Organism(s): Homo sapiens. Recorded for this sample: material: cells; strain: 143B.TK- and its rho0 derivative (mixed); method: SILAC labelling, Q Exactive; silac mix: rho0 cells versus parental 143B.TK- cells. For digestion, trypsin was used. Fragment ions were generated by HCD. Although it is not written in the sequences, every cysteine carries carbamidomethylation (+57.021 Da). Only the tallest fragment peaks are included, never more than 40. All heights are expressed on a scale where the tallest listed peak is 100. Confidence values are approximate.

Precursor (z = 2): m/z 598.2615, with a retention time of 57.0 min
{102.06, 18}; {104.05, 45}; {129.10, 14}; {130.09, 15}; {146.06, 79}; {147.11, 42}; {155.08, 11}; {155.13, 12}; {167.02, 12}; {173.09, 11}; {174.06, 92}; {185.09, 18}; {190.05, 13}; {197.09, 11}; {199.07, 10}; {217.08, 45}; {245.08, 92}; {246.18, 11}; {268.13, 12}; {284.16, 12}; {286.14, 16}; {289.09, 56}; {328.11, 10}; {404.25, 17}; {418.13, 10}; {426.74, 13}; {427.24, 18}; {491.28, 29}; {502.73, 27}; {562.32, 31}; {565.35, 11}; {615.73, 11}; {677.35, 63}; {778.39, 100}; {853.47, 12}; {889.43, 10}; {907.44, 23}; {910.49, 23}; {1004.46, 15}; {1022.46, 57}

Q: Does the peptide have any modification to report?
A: Yes, it has acetylation on the N-terminus.

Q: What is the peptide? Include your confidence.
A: {"[Acetyl]-MDETDASSAVK": 0.99}

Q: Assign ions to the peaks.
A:
| m/z | ion |
|---|---|
| 102.06 | immonium E |
| 104.05 | immonium M |
| 129.10 | y1-H2O |
| 130.09 | y1-NH3 |
| 146.06 | a1 |
| 147.11 | y1 |
| 174.06 | b1 |
| 199.07 | internal TD-H2O |
| 217.08 | internal TD |
| 245.08 | internal DE |
| 246.18 | y2 |
| 289.09 | b2 |
| 404.25 | y4 |
| 418.13 | b3 |
| 491.28 | y5 |
| 502.73 | y10-H2O^2 |
| 562.32 | y6 |
| 677.35 | y7 |
| 778.39 | y8 |
| 889.43 | y9-H2O |
| 907.44 | y9 |
| 1004.46 | y10-H2O |
| 1022.46 | y10 |

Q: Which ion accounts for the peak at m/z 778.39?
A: m/z 778.39, ion y8, the last 8 residues (TDASSAVK), charge 1+.